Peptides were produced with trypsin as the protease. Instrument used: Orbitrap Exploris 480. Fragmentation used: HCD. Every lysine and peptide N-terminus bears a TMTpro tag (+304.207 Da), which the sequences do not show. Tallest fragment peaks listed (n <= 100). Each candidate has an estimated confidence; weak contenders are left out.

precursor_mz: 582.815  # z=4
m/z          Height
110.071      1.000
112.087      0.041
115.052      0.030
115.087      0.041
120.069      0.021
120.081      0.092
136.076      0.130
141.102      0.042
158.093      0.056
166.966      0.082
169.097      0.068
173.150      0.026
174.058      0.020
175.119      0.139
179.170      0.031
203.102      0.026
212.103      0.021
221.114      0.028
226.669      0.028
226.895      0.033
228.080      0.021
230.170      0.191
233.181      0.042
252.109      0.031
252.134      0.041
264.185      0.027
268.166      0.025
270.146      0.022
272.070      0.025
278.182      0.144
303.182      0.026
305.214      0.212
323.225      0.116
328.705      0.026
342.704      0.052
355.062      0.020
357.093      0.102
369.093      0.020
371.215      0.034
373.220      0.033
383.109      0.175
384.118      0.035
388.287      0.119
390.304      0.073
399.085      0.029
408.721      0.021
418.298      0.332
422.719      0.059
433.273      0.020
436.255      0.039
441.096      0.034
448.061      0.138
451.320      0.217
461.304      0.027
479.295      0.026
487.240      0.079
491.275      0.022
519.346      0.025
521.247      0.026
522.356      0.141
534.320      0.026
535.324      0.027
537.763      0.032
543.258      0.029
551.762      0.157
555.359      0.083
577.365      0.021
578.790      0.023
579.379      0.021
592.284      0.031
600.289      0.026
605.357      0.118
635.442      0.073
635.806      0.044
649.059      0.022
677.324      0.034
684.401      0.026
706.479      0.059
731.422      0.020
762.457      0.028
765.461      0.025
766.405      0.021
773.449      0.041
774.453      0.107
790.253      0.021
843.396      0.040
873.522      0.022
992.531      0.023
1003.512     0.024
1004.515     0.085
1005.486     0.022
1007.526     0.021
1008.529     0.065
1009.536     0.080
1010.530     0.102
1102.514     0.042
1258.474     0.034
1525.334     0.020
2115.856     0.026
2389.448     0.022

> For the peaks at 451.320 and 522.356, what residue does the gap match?
The distance between the peaks is 71.036, which fits the residue mass of alanine (A), 71.037.

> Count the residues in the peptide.
Residue count: 16.

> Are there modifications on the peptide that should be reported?
No, none to report.

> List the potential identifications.
IHEGCEEPATHNALAK
Reliability: 99%

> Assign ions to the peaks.
* 110.071 = imm. H
* 418.298 = b(1)
* 451.320 = y(1)
* 305.214 = cleaved tag
* 551.762 = b(7)++
* 278.182 = b(2)++
* 522.356 = y(2)
* 555.359 = b(2)
* 487.240 = b(6)++
* 390.304 = a(1)
* 635.442 = y(3)
* 169.097 = int(PA)
* 706.479 = y(4)
* 422.719 = b(5)++
* 342.704 = b(3)++
* 635.806 = b(9)++
* 1102.514 = b(7)
* 141.102 = int(PA-CO)
* 252.134 = int(PAT-H2O)
* 677.324 = b(10)-H2O++
* 371.215 = b(4)++
* 592.284 = int(PATHNA)
* 252.109 = int(HN)
* 684.401 = b(3)
* 521.247 = int(PATHN)
* 479.295 = y(6)++
* 600.289 = b(8)++
* 270.146 = int(PAT)